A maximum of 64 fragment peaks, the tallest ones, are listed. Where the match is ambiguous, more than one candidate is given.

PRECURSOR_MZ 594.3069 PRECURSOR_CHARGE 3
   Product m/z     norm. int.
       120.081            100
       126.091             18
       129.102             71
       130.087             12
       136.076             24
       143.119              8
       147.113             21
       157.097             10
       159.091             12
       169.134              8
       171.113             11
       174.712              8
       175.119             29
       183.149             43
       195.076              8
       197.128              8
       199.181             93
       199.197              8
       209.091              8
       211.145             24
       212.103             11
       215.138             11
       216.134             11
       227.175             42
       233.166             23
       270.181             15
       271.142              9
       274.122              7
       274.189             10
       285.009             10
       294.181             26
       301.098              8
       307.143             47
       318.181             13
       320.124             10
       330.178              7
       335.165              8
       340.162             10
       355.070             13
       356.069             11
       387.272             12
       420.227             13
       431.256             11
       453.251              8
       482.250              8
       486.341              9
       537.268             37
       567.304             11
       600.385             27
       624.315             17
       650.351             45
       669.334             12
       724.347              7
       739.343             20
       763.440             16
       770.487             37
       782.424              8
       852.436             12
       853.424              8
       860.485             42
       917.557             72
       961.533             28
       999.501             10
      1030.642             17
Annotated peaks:
imm F	120.081
y1-H2O	129.102
y1-NH3	130.087
y1	147.113
b2	216.134
b5++	271.142
y2	307.143
int(GFI)	318.181
int(DGF)	320.124
b3	330.178
b6++	335.165
int(PNQ)	340.162
y3	420.227
y4	567.304
y5	624.315
b6	669.334
y6	739.343
b7	782.424
y7	852.436
y8	999.501
Top candidate: SKNPNQIFLDGFIC(cam)K
Estimated confidence: 99%
Alternative assignments: none close
Modified residues: carbamidomethylation on C14; Chemical formula: C80H125N21O23S; Calculated monoisotopic mass: 1779.8978 Da; Precursor error: +0.6 ppm; Explained intensity: 32%; Bonds covered: 12 of 14; Observed mass: 1779.899 Da

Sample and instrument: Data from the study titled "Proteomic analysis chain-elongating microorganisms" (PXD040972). Experimental condition: organism: Clostridium kluyveri-dominated enrichment culture; material: cell pellet; medium: mineral medium. Proteins were subjected to digestion with trypsin. How were the spectra acquired? On Q Exactive, using HCD.